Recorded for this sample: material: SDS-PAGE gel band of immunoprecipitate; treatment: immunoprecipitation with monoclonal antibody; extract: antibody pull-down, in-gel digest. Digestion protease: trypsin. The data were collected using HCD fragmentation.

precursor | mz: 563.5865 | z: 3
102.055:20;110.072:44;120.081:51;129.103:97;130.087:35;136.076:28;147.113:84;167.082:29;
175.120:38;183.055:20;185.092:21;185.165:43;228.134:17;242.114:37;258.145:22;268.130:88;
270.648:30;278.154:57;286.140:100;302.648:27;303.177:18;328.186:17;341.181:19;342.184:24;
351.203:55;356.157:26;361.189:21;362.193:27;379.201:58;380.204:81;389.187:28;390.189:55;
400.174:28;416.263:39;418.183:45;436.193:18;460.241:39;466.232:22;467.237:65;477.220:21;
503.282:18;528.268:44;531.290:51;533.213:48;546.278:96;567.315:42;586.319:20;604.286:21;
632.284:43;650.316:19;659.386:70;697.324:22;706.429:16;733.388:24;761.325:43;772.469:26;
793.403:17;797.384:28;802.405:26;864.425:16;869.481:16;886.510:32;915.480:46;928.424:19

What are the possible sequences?
1. M(ox)DRNVEMFM(ox)NIEK [0.98]

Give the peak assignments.
147.113 (y1); 503.282 (y4); 650.316 (y5); 797.384 (y6); 928.424 (y7); 533.213 (b4); 632.284 (b5); 761.325 (b6); 129.103 (y1-H2O); 130.087 (y1-NH3); 258.145 (y2-H2O); 586.319 (y5-CH4SO); 733.388 (y6-CH4SO); 390.189 (y6-H2O²⁺); 864.425 (y7-CH4SO); 697.324 (b6-CH4SO); 604.286 (a5); 102.055 (imm. E); 120.081 (imm. F)